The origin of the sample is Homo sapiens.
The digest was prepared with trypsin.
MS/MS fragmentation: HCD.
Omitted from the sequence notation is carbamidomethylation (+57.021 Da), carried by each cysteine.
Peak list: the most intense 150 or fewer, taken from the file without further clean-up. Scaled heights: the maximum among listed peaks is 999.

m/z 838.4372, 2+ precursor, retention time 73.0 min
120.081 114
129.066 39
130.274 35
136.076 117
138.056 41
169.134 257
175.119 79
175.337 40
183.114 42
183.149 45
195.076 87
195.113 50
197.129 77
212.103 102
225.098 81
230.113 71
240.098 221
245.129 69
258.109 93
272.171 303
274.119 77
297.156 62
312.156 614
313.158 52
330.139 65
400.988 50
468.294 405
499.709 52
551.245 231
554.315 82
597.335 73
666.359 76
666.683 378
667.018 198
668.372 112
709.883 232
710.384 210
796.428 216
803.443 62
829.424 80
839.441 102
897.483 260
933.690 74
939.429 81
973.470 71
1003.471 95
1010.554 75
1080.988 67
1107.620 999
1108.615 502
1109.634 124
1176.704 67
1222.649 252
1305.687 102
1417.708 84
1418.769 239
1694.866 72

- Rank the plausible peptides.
  QEPVDPLTQAEPVPR, 0.99

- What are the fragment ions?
  169.134 internal-PV-CO, 175.119 y1+, 197.129 internal-PV, 230.113 a2+, 240.098 b2-H2O+, 258.109 b2+, 272.171 y2+, 312.156 internal-PVD, 313.158 internal-PVD iso1, 468.294 y4+, 551.245 b5-H2O+, 554.315 y10++, 597.335 y5+, 668.372 y6+, 709.883 y13++, 710.384 y13++ iso1, 796.428 y7+, 829.424 prec-H2O++, 897.483 y8+, 1010.554 y9+, 1107.620 y10+, 1108.615 y10+ iso1, 1222.649 y11+, 1418.769 y13+